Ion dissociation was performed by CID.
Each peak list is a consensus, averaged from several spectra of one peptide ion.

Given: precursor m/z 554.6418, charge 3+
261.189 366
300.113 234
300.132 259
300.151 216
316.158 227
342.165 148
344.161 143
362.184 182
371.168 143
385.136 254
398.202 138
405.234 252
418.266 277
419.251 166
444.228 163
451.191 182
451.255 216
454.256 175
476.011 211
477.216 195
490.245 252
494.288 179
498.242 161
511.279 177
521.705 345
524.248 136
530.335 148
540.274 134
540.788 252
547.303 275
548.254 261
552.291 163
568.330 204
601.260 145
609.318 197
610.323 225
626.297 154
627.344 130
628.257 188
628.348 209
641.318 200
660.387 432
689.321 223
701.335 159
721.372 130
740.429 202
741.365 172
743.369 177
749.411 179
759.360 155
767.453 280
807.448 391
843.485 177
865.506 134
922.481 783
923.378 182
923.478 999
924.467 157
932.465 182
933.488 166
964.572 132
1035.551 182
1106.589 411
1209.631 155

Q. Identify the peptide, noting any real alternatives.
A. TAGNVLALDFIESAIK, confident, 99%

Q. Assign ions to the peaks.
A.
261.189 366 ?
300.113 234 ?
300.132 259 ?
300.151 216 internal ALD
316.158 227 a4+
342.165 148 ?
344.161 143 b4+
362.184 182 ?
371.168 143 ?
385.136 254 ?
398.202 138 ?
405.234 252 ?
418.266 277 y4+
419.251 166 ?
444.228 163 ?
451.191 182 ?
451.255 216 ?
454.256 175 ?
476.011 211 ?
477.216 195 ?
490.245 252 ?
494.288 179 ?
498.242 161 ?
511.279 177 ?
521.705 345 ?
524.248 136 ?
530.335 148 ?
540.274 134 ?
540.788 252 ?
547.303 275 y5+
548.254 261 ?
552.291 163 ?
568.330 204 ?
601.260 145 ?
609.318 197 b7-H2O+
610.323 225 b7-NH3+
626.297 154 ?
627.344 130 b7+
628.257 188 ?
628.348 209 ?
641.318 200 ?
660.387 432 y6+
689.321 223 ?
701.335 159 ?
721.372 130 ?
740.429 202 b8+
741.365 172 ?
743.369 177 ?
749.411 179 ?
759.360 155 ?
767.453 280 ?
807.448 391 y7+
843.485 177 ?
865.506 134 ?
922.481 783 y8+
923.378 182 ?
923.478 999 ?
924.467 157 ?
932.465 182 ?
933.488 166 ?
964.572 132 ?
1035.551 182 y9+
1106.589 411 y10+
1209.631 155 ?

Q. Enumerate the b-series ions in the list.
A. b4, b7 and b8.